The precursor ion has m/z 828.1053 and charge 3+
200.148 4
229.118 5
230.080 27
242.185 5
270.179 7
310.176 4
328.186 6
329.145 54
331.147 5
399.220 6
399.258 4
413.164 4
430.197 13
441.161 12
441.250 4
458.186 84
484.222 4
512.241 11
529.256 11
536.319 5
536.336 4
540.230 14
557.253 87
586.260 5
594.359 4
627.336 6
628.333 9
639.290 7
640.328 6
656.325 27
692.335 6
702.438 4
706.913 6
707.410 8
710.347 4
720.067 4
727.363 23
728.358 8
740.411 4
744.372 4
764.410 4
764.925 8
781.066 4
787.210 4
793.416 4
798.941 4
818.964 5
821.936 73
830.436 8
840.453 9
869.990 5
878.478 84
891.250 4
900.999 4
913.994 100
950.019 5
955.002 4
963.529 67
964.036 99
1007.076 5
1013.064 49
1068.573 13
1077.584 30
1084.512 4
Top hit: DNVEVVAIN[Deamidated]DLLDVDHLAYLLK
How sure: 90%
Chemical formula: C112H180N26O37
Monoisotopic mass: 2481.3003 Da
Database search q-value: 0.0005
From protein: Glyceraldehyde-3-phosphate dehydrogenase (gapA, A0A1G5HCQ8)
Location: 26-47
Order taken from the database: D1-N2, L11-D13, V14-A18, Y19-K22
Peak assignments:
200.148 4 ?
229.118 5 internal VE
230.080 27 b2
242.185 5 y2-H2O
270.179 7 internal VVA
310.176 4 internal VEV-H2O
328.186 6 internal VEV
329.145 54 b3
331.147 5 ?
399.220 6 internal EVVA
399.258 4 ?
413.164 4 ?
430.197 13 ?
441.161 12 b4-NH3
441.250 4 ?
458.186 84 b4
484.222 4 ?
512.241 11 ?
529.256 11 a5
536.319 5 y9++
536.336 4 y4
540.230 14 b5-NH3
557.253 87 b5
586.260 5 ?
594.359 4 ?
627.336 6 ?
628.333 9 a6
639.290 7 b6-NH3
640.328 6 ?
656.325 27 b6
692.335 6 ?
702.438 4 ?
706.913 6 y12++
707.410 8 y12++ isotope
710.347 4 ?
720.067 4 ?
727.363 23 b7
728.358 8 ?
740.411 4 ?
744.372 4 ?
764.410 4 y13++
764.925 8 ?
781.066 4 ?
787.210 4 ?
793.416 4 ?
798.941 4 ?
818.964 5 ?
821.936 73 y14++
830.436 8 ?
840.453 9 b8
869.990 5 ?
878.478 84 y15++
891.250 4 ?
900.999 4 ?
913.994 100 y16++
950.019 5 ?
955.002 4 y17-NH3++
963.529 67 y17++
964.036 99 y17++ isotope
1007.076 5 ?
1013.064 49 y18++
1068.573 13 y19-H2O++
1077.584 30 y19++
1084.512 4 ?

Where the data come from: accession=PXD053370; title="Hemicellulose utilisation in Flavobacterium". The sample originates from Flavobacterium sp. F52. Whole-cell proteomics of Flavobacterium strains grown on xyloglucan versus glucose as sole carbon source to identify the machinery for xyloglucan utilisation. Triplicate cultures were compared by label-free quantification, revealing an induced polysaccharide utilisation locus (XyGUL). Sample conditions: strain: DSM2064 (UW101); material: whole cells; medium: minimal A medium with glucose. The proteins were cleaved with trypsin. Mass spectrometer used: Orbitrap Fusion.